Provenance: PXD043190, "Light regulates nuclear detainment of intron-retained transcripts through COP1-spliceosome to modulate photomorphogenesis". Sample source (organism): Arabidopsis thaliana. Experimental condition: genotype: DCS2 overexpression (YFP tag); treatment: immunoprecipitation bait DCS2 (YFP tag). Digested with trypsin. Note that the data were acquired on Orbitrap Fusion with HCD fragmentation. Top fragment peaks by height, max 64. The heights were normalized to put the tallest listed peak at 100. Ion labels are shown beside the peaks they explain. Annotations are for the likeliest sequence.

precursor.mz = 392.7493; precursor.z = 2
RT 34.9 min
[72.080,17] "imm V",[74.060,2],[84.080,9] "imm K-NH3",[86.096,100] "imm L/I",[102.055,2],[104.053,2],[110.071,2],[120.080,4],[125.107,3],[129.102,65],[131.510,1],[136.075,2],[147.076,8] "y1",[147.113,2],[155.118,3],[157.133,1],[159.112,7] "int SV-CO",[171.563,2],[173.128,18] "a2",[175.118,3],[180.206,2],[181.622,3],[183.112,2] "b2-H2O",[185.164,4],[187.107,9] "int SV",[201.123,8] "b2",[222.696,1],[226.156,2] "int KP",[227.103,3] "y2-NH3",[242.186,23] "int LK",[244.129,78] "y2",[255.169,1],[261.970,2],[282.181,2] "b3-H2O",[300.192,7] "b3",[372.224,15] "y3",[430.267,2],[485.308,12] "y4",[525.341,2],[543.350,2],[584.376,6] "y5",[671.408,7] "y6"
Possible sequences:
1. LSVLKPQ - 99%
Mods: none
Calculated monoisotopic mass: 783.4854 Da
Precursor error: -1.8 ppm
Cleavages seen: 6 of 6
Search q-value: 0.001
Cleavage: one end was not made by the enzyme